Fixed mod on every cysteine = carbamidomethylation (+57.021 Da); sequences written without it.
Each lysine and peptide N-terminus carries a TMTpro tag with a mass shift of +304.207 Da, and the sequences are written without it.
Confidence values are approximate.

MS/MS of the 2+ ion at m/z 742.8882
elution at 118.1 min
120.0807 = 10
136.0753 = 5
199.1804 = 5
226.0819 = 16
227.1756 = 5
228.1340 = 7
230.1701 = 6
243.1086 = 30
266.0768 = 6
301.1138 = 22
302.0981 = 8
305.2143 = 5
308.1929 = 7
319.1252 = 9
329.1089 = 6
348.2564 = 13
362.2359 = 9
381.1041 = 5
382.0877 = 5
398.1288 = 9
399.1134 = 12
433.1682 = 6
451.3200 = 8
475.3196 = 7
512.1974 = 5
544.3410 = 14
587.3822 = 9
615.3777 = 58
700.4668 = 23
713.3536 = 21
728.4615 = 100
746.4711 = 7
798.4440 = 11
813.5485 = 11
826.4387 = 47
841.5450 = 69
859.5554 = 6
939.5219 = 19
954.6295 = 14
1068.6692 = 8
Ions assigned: 199.1804 = int(LL-CO), 227.1756 = int(LL), 228.1340 = int(LN), 243.1086 = int(NQ), 301.1138 = y3-H2O, 302.0981 = y3-NH3, 305.2143 = whole tag, 319.1252 = y3, 362.2359 = b1, 433.1682 = y4, 475.3196 = b2, 544.3410 = b3-H3PO4, 615.3777 = b4-H3PO4, 713.3536 = b4, 728.4615 = b5-H3PO4, 798.4440 = a5, 826.4387 = b5, 841.5450 = b6-H3PO4, 939.5219 = b6, 954.6295 = b7-H3PO4, 1068.6692 = b8-H3PO4
Putative IDs:
#1 GIS(ph)ALLLNQGD	99%
Modified residues: phosphorylation on S3; Explained intensity: 74%; Bond coverage: 7 of 10; Species: Rattus norvegicus; Measured neutral mass: 1483.762 Da; Peptide ends: one end was not made by the enzyme; Order not fixed by the main ion series: S3-A4, Q9-D11

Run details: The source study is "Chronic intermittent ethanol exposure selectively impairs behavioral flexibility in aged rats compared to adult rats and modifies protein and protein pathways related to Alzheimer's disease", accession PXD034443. Sample: Rattus norvegicus. Sample details: material: hippocampus; time: young adult (8 weeks old at start); extract: phosphopeptide enrichment; tmt mix: ethanol gavage and water gavage rats; fraction: 10. The digesting enzyme was trypsin. MS instrument: Q Exactive HF.